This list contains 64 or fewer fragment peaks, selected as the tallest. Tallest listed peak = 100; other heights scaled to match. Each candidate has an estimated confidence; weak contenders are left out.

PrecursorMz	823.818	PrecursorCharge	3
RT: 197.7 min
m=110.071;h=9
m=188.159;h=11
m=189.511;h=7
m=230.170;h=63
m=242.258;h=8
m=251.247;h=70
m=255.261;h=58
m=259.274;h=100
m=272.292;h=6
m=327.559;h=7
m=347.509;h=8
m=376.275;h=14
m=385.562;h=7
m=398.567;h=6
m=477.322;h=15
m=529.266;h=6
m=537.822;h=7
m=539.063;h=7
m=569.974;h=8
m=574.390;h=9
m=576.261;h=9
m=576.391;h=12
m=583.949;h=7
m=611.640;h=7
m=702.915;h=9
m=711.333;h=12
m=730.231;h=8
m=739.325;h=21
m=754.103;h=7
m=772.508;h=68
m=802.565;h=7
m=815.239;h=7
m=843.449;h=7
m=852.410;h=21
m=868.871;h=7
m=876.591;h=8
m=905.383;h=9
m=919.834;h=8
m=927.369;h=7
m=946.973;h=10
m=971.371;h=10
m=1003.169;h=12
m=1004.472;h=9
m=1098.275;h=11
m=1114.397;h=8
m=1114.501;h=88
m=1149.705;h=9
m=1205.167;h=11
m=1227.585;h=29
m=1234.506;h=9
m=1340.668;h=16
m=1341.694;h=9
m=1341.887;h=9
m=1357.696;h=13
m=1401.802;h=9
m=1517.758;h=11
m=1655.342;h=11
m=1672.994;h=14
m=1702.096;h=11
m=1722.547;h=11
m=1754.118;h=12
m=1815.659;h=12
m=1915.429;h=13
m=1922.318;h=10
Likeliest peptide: [+229.1629]-GC[+57.0215]EYLFDLLK[+229.1629]PVVTK[+229.1629] (confidence 99%)
Modified residues: a TMT 6/10/11-plex tag on the N-terminus, carbamidomethylation on C2, a TMT 6/10/11-plex tag on K10 and a TMT 6/10/11-plex tag on K15; Share of listed intensity explained: 36%; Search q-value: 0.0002; Protein match: SGNH hydrolase-type esterase domain-containing protein (MGAL_10B078216, A0A8B6DEM6); Residues: 196-210; Observed mass: 2468.432 Da
Peak labels: 376.275 (y1 +K[+229.1629]) | 477.322 (y2 +T) | 576.391 (y3 +V) | 772.508 (y5 +PV) | 576.261 (b3 +[+229.1629]-GC[+57.0215]E) | 739.325 (b4 +Y) | 852.410 (b5 +L) | 1114.501 (b7 +FD) | 1227.585 (b8 +L) | 1340.668 (b9 +L) | 711.333 (a4) | 230.170 (tag ion)

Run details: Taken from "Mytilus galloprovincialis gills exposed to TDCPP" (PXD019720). Source species: Mytilus galloprovincialis. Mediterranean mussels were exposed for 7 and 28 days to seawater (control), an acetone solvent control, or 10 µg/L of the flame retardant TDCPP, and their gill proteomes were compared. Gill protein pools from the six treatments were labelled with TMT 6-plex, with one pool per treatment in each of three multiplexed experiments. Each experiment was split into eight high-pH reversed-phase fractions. Sample conditions: run type: fraction series; material: gills; mixed conditions: control, solvent control (acetone) and TDCPP 10 µg/L at 7 and 28 days; extract: high pH reversed-phase peptide fraction; fraction: fraction 7. The proteins underwent trypsin digestion. Tandem mass spectra were obtained on LTQ Orbitrap Elite.